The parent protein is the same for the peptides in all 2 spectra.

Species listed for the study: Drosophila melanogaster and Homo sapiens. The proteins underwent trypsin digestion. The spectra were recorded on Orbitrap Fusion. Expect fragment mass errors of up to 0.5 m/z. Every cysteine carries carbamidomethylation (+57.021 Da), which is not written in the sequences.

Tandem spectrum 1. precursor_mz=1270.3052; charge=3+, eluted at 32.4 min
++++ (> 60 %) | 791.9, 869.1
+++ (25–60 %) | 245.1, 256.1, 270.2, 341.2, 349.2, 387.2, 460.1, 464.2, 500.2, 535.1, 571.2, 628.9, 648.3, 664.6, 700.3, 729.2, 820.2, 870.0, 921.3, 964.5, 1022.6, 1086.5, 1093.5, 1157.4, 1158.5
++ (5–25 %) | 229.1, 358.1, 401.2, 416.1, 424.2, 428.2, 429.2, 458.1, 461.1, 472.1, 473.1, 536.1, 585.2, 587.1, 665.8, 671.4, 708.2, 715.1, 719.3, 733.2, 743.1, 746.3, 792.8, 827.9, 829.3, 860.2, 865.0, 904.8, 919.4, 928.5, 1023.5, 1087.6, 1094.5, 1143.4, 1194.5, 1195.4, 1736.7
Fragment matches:
m/z 349.2: y3
m/z 464.2: y4
m/z 535.1: y5
m/z 648.3: y6
m/z 719.3: y7
m/z 921.3: y9
m/z 1022.6: y10
m/z 1093.5: y11
m/z 1194.5: y12
m/z 1736.7: y18
m/z 869.1: y18++
m/z 245.1: b2
m/z 358.1: b3
m/z 429.2: b4
m/z 500.2: b5
m/z 571.2: b6
m/z 700.3: b7
m/z 829.3: b8
m/z 1086.5: b10
m/z 1157.4: b11
m/z 628.9: b12++
m/z 664.6: b13++
m/z 401.2: a4
m/z 536.1: y5 isotope
m/z 1023.5: y10 isotope
m/z 1087.6: b10 isotope
m/z 1094.5: y11 isotope
m/z 1158.5: b11 isotope
m/z 1195.4: y12 isotope
Top candidate: IMLAAAEEEQAVASSVATTAGAPTAATTTATTTALADTTK (confidence 99%)

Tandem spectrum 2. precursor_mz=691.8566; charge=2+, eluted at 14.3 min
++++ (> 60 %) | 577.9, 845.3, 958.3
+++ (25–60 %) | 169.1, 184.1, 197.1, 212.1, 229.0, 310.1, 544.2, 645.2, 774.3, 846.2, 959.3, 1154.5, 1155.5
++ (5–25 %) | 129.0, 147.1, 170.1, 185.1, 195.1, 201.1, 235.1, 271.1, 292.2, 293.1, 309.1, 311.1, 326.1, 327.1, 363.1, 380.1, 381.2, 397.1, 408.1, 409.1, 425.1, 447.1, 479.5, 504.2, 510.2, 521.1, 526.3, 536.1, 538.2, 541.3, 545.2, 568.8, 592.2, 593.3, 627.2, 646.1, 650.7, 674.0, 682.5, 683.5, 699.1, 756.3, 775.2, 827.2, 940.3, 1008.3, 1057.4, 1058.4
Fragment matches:
m/z 147.1: y1
m/z 310.1: y2
m/z 447.1: y3
m/z 544.2: y4
m/z 645.2: y5
m/z 774.3: y6
m/z 845.3: y7
m/z 958.3: y8
m/z 1057.4: y9
m/z 1154.5: y10
m/z 577.9: y10++
m/z 229.0: b2
m/z 326.1: b3
m/z 425.1: b4
m/z 538.2: b5
m/z 129.0: y1-H2O
m/z 292.2: y2-H2O
m/z 293.1: y2-NH3
m/z 526.3: y4-H2O
m/z 627.2: y5-H2O
m/z 756.3: y6-H2O
m/z 827.2: y7-H2O
m/z 940.3: y8-H2O
m/z 568.8: y10-H2O++
m/z 212.1: b2-NH3
m/z 309.1: b3-NH3
m/z 408.1: b4-NH3
m/z 521.1: b5-NH3
m/z 592.2: b6-NH3
m/z 201.1: a2
m/z 397.1: a4
m/z 510.2: a5
m/z 409.1: b4-NH3 isotope
m/z 545.2: y4 isotope
m/z 646.1: y5 isotope
m/z 775.2: y6 isotope
m/z 846.2: y7 isotope
m/z 959.3: y8 isotope
m/z 1058.4: y9 isotope
m/z 1155.5: y10 isotope
Top candidate: NNPVLAETPHYK (confidence 99%)

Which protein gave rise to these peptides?
Uncharacterized protein, isoform B (Dmel\CG10600, B7YZX6, Drosophila melanogaster).

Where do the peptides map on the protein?
IMLAAAEEEQAVASSVATTAGAPTAATTTATTTALADTTK (122-161), NNPVLAETPHYK (896-907).

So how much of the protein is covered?
4% (52 of 1406 residues).